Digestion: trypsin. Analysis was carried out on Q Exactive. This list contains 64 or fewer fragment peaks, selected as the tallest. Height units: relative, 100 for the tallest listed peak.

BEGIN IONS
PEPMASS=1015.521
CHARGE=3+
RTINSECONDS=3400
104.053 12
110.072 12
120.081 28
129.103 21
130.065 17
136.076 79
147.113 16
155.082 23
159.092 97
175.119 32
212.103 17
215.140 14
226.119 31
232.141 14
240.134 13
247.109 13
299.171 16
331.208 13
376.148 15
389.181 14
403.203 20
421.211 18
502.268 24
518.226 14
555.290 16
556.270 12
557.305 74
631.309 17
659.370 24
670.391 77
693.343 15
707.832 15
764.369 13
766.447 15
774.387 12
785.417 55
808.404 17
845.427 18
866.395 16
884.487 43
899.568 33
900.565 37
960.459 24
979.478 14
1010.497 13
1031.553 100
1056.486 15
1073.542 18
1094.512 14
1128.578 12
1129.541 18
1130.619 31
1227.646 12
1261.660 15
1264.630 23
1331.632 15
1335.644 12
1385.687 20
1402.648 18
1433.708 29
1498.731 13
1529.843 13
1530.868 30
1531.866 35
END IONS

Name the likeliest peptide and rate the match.
GVYTVGITEHAQELLGDMVFVDLPEVGR - 0.99

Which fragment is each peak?
175.119: y_1
232.141: y_2
331.208: y_3
557.305: y_5
670.391: y_6
785.417: y_7
884.487: y_8
1031.553: y_9
1130.619: y_10
1261.660: y_11
1433.708: y_13
421.211: b_4
1128.578: b_11
1385.687: b_13
693.343: b_13 2+
403.203: b_4-H2O
502.268: b_5-H2O
129.103: a_2
215.140: IT internal
104.053: imm. M
110.072: imm. H
120.081: imm. F
136.076: imm. Y